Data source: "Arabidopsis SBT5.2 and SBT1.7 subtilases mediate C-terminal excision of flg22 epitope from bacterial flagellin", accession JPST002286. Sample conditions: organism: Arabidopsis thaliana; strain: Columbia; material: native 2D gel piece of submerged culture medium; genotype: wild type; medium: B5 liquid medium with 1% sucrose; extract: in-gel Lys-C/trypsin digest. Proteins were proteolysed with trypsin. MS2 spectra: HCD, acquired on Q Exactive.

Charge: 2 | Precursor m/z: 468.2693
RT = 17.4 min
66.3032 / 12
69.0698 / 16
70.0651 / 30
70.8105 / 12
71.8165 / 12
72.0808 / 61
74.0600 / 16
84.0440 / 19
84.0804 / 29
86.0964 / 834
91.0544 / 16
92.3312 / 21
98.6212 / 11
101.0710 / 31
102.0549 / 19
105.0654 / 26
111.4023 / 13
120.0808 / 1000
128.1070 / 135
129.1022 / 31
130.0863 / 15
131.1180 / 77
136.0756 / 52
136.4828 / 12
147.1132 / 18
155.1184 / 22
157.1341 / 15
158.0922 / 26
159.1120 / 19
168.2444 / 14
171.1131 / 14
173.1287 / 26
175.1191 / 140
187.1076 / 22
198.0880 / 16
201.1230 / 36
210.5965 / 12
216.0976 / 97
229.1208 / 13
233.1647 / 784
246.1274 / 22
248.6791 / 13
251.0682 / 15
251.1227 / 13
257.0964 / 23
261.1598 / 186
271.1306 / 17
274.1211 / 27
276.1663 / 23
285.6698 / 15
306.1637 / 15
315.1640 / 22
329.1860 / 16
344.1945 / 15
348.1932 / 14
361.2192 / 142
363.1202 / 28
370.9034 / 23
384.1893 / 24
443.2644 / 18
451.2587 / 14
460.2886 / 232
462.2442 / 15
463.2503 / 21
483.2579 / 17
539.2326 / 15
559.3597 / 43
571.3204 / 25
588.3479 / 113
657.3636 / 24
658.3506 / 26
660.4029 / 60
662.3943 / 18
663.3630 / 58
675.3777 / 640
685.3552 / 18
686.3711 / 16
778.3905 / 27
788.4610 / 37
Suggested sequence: FLSQVSVR [high, 99%]
Molecular formula: C42H70N12O12
Theoretical neutral mass: 934.5236 Da
Error: +0.5 ppm
Backbone bonds with an ion: 6 of 7
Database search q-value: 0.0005
Observed mass: 934.524 Da
Order not shown by the fragments: S6-V7
Ions assigned:
ion	m/z
immonium F	120.0808
immonium L/I	86.0964
a2	233.1647
y6	675.3777
y4	460.2886
b2	261.1598
y3	361.2192
y1	175.1191
y5	588.3479
int. SQ	216.0976
immonium V	72.0808
y7	788.4610
int. LS	201.1230
immonium Q	101.0710
y6-NH3	658.3506
y1-NH3	158.0922
int. LS-CO	173.1287
y5-NH3	571.3204
y6-H2O	657.3636
int. VS	187.1076
int. SQV	315.1640
immonium Q-NH3	84.0440
int. VS-CO	159.1120
y4-NH3	443.2644
y6-H2O 2+	329.1860
int. SQ-H2O	198.0880
y3-NH3	344.1945
y5-H2O 2+	285.6698
b3	348.1932